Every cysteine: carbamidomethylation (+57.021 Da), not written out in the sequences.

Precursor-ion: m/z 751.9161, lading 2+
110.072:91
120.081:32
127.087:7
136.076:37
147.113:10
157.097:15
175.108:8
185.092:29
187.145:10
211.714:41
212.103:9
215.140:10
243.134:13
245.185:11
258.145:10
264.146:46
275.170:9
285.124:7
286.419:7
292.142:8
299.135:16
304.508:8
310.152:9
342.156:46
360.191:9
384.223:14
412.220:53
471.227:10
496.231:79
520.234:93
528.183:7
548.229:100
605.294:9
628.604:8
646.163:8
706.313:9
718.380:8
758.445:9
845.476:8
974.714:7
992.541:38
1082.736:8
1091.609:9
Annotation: 147.113 (y1 +K), 275.170 (y2 +Q), 758.445 (y7), 845.476 (y8 +S), 992.541 (y9 +F), 1091.609 (y10 +V), 185.092 (b2 +SP), 299.135 (b3 +N), 412.220 (b4 +L), 258.145 (y2-NH3), 157.097 (a2), 384.223 (a4), 120.081 (immonium F)
Candidate sequences:
1. SPNLVFSGIEAIQK (confidence 0.99)
PTMs: none | Elemental formula: C68H111N17O21 | Theoretical neutral mass: 1501.8140 Da | Error: +2.4 ppm | Bond coverage: 8 of 13 | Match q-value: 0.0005 | From protein: Integrin alpha-1 (ITGA1, P56199) | Taxon: Homo sapiens | Precursor neutral mass: 1501.818 Da | Residues the ladder does not order: S1-P2, G8-I12

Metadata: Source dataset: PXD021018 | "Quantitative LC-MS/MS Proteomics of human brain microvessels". The sample was taken from Homo sapiens. Recorded for this sample: material: brain microvessels; extract: tryptic peptides (FASP). The proteins underwent trypsin digestion. Precursors were fragmented using HCD; instrument: Q Exactive HF.